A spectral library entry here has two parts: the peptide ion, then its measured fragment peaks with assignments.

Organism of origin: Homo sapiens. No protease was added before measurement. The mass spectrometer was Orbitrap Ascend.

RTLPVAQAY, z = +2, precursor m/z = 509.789
110.071	16	?
120.081	4	?
129.102	8	?
136.076	14	immonium Y
138.055	3	?
165.055	6	?
166.087	3	?
175.088	3	?
182.081	13	y1+
183.149	5	?
187.108	2	?
187.144	2	?
188.071	3	?
200.103	6	?
203.082	2	?
207.113	3	?
215.139	2	?
221.092	4	?
226.118	2	?
235.119	9	?
253.119	9	y2+
319.203	2	?
330.193	2	?
367.738	2	?
371.239	4	b3+
411.400	2	?
412.668	4	?
413.769	5	?
427.767	3	?
434.680	3	?
442.276	3	?
451.329	5	?
451.766	4	?
452.216	3	y4+
454.227	3	?
460.769	3	?
468.329	2	?
482.284	3	?
492.798	2	?
539.367	4	a5+
557.848	4	?
567.362	26	b5+
570.374	3	?
589.308	3	?
613.384	2	?
638.397	26	b6+
672.405	13	?
678.384	3	?
738.463	3	a7+
741.439	3	?
746.353	3	?
761.289	3	?
766.457	30	b7+
785.489	9	?
806.425	4	?
809.503	7	a8+
820.412	4	?
837.494	16	b8+
858.399	3	?
882.541	44	?
903.490	6	?
907.480	3	?
1001.590	49	?
1019.604	100	?
Certainty: 99%